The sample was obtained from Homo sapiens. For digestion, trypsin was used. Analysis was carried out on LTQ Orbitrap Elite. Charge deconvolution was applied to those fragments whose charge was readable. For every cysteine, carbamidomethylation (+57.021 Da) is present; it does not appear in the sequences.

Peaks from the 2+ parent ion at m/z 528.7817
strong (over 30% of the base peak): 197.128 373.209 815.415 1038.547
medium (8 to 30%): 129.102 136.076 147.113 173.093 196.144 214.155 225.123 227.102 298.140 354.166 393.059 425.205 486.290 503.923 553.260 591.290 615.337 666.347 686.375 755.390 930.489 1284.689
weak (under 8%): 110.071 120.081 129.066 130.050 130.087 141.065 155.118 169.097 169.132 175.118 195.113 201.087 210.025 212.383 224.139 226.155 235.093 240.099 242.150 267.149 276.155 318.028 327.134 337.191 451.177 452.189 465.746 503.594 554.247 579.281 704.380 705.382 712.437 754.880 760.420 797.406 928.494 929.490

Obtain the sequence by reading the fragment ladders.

Converting the precursor at m/z 528.7817 (2+) to neutral mass gives 1055.549 Da.

The y ladder begins at 19.018 (water plus a proton) and is read from the C-terminus:
y1 147.113: +128.095 = K
y2 276.155: +129.042 = E
y3 373.209: +97.054 = P
y4 486.290: +113.081 = L/I
y5 615.337: +129.047 = E
y6 686.375: +71.038 = A
y7 815.415: +129.040 = E
y8 928.494: +113.079 = L/I
Last y ion to MH+: 128.06 = Q

QLEAELPEK matches; calculated mass 1055.550 Da. These steps cannot tell L from I.

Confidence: 0.99
Identified fragments:
y1-H2O 129.102
y1-NH3 130.087
y1 147.113
a2 214.155
b2-H2O 224.139
b2-NH3 225.123
b2 242.150
y2 276.155
b3-NH3 354.166
y3 373.209
b4-NH3 425.205
y4 486.290
b5-H2O 553.260
b5-NH3 554.247
y5 615.337
b6-H2O 666.347
y6 686.375
y7-H2O 797.406
y7 815.415
y8 928.494